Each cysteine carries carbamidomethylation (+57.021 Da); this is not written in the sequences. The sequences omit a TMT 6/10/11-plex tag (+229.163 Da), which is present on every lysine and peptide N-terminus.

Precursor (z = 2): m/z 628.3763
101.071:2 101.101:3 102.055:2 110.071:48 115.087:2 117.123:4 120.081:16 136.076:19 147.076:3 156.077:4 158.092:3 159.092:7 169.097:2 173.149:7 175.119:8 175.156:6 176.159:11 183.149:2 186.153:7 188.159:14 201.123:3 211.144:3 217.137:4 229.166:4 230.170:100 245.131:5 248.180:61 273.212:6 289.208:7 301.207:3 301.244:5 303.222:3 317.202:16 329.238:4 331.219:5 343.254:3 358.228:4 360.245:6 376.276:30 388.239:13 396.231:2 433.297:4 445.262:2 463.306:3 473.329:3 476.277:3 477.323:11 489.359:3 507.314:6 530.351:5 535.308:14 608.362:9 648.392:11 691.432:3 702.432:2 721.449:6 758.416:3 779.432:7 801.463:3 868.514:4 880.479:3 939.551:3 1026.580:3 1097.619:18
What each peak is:
ion	m/z
tag ion	230.170
y1	376.276
imm F	120.081
b1	317.202
b3	535.308
b2	388.239
b4	648.392
y2	477.323
y3	608.362
a1	289.208
b5	779.432
y4	721.449
a2	360.245
a3	507.314
y5	868.514
y6	939.551
b6	880.479
Peptide: SAFLMTK
Confidence in the match: firm
Mods: only the fixed ones; Molecular formula: C52[13C]8H100N10[15N]2O14S; Monoisotopic mass: 1254.7412 Da; Intensity explained: 45%; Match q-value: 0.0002; Protein: Dehydrogenase/reductase (SDR family) member 4 (dhrs4, A0A669E912); Location: 169-175; Taxon: Oreochromis niloticus; Precursor neutral mass: 1254.738 Da; Order taken from the database: none

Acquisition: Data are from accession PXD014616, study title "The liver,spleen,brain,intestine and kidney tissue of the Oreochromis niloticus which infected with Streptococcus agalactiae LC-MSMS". Organism of origin: Oreochromis niloticus niloticus. Tissue lysis in urea/SDS, reduction, alkylation, trypsin digestion, TMT labelling, pooling, high-pH reversed-phase fractionation, then nanoLC C18 with Q Exactive MS/MS (m/z 350-1300). The sample: fraction: 10. The enzyme used for digestion was trypsin. Tandem mass spectra were obtained on Q Exactive by means of HCD fragmentation.